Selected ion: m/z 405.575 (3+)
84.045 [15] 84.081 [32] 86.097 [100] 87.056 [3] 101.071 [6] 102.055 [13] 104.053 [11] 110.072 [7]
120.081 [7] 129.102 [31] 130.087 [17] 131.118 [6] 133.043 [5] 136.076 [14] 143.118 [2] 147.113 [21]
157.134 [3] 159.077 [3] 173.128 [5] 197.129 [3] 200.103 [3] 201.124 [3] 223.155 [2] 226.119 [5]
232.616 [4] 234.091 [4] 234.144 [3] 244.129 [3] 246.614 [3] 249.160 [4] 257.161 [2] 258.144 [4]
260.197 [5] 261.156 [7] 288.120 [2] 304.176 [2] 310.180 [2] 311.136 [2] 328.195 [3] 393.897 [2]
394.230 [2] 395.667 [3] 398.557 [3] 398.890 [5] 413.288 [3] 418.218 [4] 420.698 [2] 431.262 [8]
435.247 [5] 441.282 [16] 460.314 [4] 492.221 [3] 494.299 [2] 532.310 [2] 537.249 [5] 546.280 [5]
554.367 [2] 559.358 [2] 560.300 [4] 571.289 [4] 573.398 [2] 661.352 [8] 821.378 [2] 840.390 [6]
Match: KAQILTEGLNK, probability 99%
Elemental formula: C53H95N15O17; Monoisotopic mass: 1213.7030 Da; Matched intensity: 62%; Cleavages seen: 7 of 10; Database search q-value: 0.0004
Ion assignments: 84.045 imm E-H2O; 84.081 imm K-NH3; 86.097 imm L/I; 87.056 imm N; 101.071 imm Q; 102.055 imm E; 129.102 y1-H2O; 130.087 y1-NH3; 147.113 y1; 244.129 y2-NH3; 261.156 y2; 288.120 TEG internal; 328.195 b3; 413.288 a4; 431.262 y4; 441.282 b4; 554.367 b5; 560.300 y5; 661.352 y6

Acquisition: The sample was prepared from Giardia lamblia ATCC 50803. The digesting enzyme was trypsin. Instrument: Q Exactive Plus, HCD.